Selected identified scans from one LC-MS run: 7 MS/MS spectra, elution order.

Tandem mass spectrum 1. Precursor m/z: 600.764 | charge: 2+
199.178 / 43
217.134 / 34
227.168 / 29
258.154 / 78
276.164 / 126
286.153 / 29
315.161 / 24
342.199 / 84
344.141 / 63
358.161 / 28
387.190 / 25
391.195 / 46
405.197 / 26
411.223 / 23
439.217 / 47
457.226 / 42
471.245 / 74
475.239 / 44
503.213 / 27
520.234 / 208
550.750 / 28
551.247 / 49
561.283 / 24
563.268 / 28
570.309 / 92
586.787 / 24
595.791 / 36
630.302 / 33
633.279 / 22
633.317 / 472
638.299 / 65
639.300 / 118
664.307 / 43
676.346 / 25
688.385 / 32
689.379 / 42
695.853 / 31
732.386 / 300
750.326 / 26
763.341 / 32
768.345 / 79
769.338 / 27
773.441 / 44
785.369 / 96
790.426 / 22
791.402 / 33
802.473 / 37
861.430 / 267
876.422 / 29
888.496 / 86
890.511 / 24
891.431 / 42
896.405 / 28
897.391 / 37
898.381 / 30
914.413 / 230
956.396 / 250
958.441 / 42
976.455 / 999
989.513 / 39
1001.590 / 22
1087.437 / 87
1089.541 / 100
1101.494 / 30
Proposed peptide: IMGMEFSEEK (very likely, 90%)
Interpreted peaks:
405.197,y3 +EEK
639.300,y5 +FS
768.345,y6 +E
956.396,y8 +GM
1087.437,y9 +M
387.190,y3-H2O
750.326,y6-H2O
217.134,a2

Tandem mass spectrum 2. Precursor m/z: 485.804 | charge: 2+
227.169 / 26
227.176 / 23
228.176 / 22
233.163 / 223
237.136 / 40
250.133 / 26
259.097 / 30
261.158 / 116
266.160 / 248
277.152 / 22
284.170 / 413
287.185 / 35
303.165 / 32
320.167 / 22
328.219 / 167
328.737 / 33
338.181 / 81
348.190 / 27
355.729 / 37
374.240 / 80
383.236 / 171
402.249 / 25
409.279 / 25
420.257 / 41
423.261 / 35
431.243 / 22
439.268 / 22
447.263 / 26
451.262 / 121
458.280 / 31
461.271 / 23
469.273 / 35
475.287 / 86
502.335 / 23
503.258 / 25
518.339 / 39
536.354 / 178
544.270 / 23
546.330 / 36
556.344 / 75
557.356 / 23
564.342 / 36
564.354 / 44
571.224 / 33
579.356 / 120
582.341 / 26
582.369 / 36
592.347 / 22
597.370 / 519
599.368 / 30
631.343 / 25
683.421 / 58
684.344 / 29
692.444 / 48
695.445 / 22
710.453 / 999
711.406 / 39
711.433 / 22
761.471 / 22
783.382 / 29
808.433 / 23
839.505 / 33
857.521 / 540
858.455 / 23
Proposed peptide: LFLLTVHK (very likely, 95%)
Interpreted peaks:
284.170,y2 +HK
383.236,y3 +V
597.370,y5 +LT
710.453,y6 +L
355.729,y6²⁺
857.521,y7 +F
261.158,b2 +LF
374.240,b3 +L
266.160,y2-H2O
579.356,y5-H2O
692.444,y6-H2O
839.505,y7-H2O
420.257,y7-H2O²⁺
233.163,a2
227.176,internal-LL
328.219,internal-LLT
338.181,internal-TVH
451.262,internal-LTVH
475.287,internal-FLLT

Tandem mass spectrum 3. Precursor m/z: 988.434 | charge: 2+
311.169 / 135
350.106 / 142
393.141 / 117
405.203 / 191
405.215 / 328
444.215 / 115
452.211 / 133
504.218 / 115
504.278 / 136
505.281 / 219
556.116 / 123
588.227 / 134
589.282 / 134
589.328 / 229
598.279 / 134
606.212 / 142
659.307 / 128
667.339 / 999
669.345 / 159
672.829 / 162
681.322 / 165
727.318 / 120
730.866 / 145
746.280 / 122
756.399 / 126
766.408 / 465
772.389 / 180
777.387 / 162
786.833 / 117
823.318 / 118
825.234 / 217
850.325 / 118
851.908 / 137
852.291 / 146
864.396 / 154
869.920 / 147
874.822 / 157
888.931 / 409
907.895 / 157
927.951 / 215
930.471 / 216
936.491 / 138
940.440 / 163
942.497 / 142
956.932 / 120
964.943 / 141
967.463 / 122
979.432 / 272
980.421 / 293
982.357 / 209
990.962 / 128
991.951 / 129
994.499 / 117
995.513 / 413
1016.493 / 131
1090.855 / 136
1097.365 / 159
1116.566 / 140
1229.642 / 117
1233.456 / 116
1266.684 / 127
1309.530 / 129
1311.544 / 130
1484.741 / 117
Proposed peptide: TM(+15.99)EDSC(+57.02)ELDLVYVTER (very likely, 90%)
Interpreted peaks:
405.203,y3 +TER
504.278,y4 +V
667.339,y5 +Y
766.408,y6 +V
864.396,y14²⁺
982.357,b8
1097.365,b9 +D
1309.530,b11 +LV
979.432,precursor-H2O²⁺

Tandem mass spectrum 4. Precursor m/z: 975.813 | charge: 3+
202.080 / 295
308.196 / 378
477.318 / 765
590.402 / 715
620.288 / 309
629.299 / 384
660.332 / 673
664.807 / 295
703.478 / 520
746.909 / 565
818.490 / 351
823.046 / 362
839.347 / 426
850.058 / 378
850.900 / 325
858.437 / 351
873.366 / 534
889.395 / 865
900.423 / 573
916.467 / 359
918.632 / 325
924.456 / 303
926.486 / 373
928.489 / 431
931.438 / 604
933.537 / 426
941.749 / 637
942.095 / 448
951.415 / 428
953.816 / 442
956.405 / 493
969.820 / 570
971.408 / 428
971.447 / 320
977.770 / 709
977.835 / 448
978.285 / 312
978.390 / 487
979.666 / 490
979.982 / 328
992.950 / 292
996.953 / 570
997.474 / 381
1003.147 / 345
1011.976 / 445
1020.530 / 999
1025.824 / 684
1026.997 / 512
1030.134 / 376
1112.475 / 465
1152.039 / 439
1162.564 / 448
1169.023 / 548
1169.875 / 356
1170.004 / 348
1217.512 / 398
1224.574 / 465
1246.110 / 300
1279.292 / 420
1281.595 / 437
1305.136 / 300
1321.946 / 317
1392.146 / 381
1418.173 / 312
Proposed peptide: LLHLLLDDMPVKPYSDGEGGIEDENR (very likely, 90%)
Interpreted peaks:
889.395,y8
931.438,y17²⁺
996.953,y18²⁺ +M
1281.595,y23²⁺
900.423,y24³⁺ +H
477.318,b4
590.402,b5 +L
703.478,b6 +L
933.537,b8 +DD
1246.110,b23-NH3²⁺
969.820,precursor-H2O³⁺

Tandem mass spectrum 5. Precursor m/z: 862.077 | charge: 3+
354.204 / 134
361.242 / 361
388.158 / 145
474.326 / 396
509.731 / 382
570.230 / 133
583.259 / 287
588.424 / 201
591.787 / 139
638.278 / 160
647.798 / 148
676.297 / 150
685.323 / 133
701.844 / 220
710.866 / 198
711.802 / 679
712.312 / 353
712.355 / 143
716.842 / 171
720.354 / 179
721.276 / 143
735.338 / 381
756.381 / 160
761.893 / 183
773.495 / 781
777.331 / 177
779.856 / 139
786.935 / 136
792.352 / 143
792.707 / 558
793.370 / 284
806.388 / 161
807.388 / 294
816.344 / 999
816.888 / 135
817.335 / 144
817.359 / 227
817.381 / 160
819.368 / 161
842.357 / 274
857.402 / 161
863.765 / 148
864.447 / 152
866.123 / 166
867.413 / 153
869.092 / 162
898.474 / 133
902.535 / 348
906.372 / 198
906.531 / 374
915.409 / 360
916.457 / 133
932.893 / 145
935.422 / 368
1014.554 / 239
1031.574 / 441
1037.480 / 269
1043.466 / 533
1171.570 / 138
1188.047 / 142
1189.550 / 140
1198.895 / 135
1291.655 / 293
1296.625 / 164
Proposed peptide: YSHYLAAETEQEMEEWLITLK (near certain, 99%)
Interpreted peaks:
361.242,y3 +TLK
474.326,y4 +I
773.495,y6 +WL
902.535,y7 +E
1031.574,y8 +E
1291.655,y10 +EM
388.158,b3 +YSH
735.338,b6 +YLA
806.388,b7 +A
935.422,b8 +E
583.259,b10²⁺ +TE
711.802,b12²⁺ +QE
777.331,b13²⁺ +M
906.372,b15²⁺ +EE
1014.554,y8-NH3
701.844,y11-NH3²⁺
816.888,y13-NH3²⁺
509.731,b9-H2O²⁺
638.278,b11-H2O²⁺

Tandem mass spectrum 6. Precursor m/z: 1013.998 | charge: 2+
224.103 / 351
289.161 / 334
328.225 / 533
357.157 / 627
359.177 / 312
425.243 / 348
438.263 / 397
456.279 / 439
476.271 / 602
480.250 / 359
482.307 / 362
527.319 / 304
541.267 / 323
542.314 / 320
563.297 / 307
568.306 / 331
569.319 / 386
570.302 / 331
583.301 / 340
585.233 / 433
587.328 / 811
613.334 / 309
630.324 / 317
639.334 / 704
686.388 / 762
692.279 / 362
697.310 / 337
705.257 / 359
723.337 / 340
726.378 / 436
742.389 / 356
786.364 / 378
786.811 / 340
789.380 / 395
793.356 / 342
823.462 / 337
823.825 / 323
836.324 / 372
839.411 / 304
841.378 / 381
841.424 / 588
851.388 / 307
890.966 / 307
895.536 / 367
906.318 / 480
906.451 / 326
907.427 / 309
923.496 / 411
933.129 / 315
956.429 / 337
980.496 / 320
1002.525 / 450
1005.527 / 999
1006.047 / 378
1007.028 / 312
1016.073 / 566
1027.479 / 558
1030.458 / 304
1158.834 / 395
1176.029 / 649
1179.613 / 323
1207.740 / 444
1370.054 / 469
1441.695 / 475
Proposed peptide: TLLQMVGDAAAGMEYLESK (very likely, 90%)
Interpreted peaks:
476.271,y4
639.334,y5 +Y
956.429,y8 +GME
1027.479,y9 +A
786.364,y15²⁺
328.225,b3 +TLL
456.279,b4 +Q
587.328,b5 +M
686.388,b6 +V
841.378,y16-H2O²⁺
438.263,b4-H2O
569.319,b5-H2O
570.302,b5-NH3
726.378,b7-NH3
841.424,b8-NH3
359.177,internal-QMV

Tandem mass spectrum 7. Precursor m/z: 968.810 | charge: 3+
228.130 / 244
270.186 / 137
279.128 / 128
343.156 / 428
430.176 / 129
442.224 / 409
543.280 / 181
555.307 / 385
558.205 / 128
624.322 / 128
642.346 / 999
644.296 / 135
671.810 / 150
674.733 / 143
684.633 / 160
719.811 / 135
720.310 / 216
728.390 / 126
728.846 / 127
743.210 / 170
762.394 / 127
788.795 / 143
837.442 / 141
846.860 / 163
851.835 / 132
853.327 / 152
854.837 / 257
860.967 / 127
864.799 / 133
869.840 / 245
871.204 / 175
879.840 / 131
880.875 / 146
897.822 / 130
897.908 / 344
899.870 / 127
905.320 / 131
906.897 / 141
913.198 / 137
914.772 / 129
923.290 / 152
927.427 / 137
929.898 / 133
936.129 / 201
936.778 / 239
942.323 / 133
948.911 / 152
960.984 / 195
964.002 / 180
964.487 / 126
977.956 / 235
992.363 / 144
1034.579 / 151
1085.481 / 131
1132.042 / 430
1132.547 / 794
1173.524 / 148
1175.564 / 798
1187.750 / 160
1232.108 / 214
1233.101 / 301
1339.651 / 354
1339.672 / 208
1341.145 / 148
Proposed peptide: VQDVISPIVFEAAYSLSEHVTGEEER (very likely, 90%)
Interpreted peaks:
720.310,y6
1085.481,y9 +EHV
1132.042,y20²⁺
1175.564,y21²⁺ +S
1232.108,y22²⁺ +I
228.130,b2 +VQ
343.156,b3 +D
442.224,b4 +V
555.307,b5 +I
642.346,b6 +S
624.322,b6-H2O
1132.547,y20²⁺ isotope

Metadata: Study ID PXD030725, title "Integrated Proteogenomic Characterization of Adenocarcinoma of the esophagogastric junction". Material from Homo sapiens was analysed. Digestion protease: trypsin. Instrument for these spectra: autoflex.